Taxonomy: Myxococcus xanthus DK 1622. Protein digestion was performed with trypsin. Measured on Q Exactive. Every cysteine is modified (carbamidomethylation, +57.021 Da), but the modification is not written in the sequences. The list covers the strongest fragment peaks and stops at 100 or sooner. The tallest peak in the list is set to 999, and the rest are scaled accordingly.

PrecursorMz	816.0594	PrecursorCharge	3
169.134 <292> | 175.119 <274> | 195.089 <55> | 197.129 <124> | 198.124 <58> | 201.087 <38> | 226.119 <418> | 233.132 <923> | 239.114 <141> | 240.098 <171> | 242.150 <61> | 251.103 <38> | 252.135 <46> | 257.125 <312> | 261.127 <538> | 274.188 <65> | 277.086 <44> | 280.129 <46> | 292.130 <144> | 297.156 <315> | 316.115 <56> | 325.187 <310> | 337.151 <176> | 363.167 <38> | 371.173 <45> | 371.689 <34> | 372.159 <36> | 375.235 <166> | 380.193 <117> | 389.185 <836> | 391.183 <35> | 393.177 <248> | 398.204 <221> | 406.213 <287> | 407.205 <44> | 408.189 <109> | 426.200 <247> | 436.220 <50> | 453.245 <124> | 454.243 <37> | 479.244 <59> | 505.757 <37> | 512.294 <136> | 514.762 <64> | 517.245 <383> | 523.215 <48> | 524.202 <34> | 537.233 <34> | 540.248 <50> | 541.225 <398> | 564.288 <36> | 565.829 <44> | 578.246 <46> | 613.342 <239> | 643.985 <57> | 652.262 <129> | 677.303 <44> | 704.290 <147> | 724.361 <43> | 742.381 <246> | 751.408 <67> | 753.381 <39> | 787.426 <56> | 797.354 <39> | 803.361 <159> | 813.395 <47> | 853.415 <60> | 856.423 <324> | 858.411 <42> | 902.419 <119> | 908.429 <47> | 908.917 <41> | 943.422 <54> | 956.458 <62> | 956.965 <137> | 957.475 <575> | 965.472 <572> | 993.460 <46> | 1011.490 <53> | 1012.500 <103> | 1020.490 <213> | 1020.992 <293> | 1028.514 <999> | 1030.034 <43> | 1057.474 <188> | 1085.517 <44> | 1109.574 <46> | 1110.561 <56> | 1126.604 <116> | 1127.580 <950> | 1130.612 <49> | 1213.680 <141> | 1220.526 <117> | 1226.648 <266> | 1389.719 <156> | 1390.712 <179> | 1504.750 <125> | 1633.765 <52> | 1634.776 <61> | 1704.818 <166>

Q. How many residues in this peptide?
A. Residue count: 21.

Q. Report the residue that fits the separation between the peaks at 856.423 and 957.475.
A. The interval measures 101.052 and matches threonine (T), residue mass 101.048.

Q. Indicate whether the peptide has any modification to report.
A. Affirmative: oxidation on M1.

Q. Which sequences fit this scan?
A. M[Oxidation]LQQPQAEDYVVATNETHTVR, near certain, 99%

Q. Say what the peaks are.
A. 175.119 -> y1, 197.129 -> b2-CH4SO, 198.124 -> QP-CO internal, 201.087 -> AE internal, 226.119 -> QP internal, 233.132 -> a2, 239.114 -> TH internal, 242.150 -> LQ internal, 257.125 -> QQ internal, 261.127 -> b2, 274.188 -> y2, 297.156 -> PQA internal, 316.115 -> AED internal, 325.187 -> b3-CH4SO, 371.173 -> b3-H2O, 372.159 -> b3-NH3, 375.235 -> y3, 389.185 -> b3, 426.200 -> PQAE internal, 453.245 -> b4-CH4SO, 479.244 -> y8++, 505.757 -> y9-H2O++, 512.294 -> y4, 514.762 -> y9++, 517.245 -> b4, 541.225 -> PQAED internal, 564.288 -> y10++, 613.342 -> y5, 704.290 -> PQAEDY internal, 742.381 -> y6, 813.395 -> b7, 856.423 -> y7, 908.429 -> y16-NH3++, 956.458 -> y17-H2O++, 956.965 -> y17-NH3++, 957.475 -> y8, 965.472 -> y17++, 993.460 -> b9-CH4SO, 1011.490 -> y9-NH3, 1020.490 -> y18-H2O++, 1020.992 -> y18-NH3++, 1028.514 -> y9, 1057.474 -> b9, 1109.574 -> y10-H2O, 1110.561 -> y10-NH3, 1127.580 -> y10, 1220.526 -> b10, 1226.648 -> y11, 1389.719 -> y12, 1390.712 -> y12 M+1, 1504.750 -> y13, 1633.765 -> y14, 1634.776 -> y14 M+1